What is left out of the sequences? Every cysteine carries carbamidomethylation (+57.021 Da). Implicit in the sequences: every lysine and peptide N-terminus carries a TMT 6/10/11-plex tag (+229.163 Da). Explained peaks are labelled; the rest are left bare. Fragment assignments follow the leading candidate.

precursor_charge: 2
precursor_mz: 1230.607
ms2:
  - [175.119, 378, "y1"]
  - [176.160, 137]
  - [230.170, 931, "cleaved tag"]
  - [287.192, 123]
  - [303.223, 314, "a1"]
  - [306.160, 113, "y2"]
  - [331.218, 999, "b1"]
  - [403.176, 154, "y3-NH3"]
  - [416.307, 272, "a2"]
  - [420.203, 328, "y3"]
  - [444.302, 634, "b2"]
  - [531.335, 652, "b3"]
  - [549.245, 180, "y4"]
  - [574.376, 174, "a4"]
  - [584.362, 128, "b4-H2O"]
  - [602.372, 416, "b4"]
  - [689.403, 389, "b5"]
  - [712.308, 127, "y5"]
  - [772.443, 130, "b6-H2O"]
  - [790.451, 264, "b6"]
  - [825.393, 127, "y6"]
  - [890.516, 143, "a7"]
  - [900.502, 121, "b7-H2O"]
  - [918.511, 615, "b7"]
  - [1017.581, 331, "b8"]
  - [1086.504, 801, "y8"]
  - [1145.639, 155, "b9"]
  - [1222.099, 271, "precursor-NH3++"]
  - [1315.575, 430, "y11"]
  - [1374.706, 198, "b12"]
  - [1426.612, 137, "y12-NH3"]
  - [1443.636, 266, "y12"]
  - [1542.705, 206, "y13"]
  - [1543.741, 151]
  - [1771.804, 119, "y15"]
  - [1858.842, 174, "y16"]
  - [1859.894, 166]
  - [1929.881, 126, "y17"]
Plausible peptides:
1. TISASTQVQGGDFNLYENMR [confident]
Modified residues: only the fixed ones
Elemental formula: C102[13C]4H167N28[15N]O36S
Matched intensity: 95%
Bond coverage: 16 of 19
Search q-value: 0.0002
From protein: Dihydropyrimidinase-related protein 5 (Dpysl5, Q9JHU0)
Species: Rattus norvegicus
Stretches of unproven order: G10-D12, F13-N14

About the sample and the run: Sample origin: Rattus norvegicus. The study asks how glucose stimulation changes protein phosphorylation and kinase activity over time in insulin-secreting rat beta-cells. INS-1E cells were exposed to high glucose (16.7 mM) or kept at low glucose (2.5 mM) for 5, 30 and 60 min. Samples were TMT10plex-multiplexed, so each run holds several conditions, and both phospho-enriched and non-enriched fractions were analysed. The sample: strain: INS-1E; material: cell lysate; medium: Krebs-Ringer bicarbonate HEPES buffer; extract: TiO2 phosphopeptide-enriched; multiplexed conditions: high glucose 16.7 mM and low glucose 2.5 mM at 5, 30 and 60 min. The peptides result from digestion with trypsin. The measurements were made on LTQ Orbitrap Elite.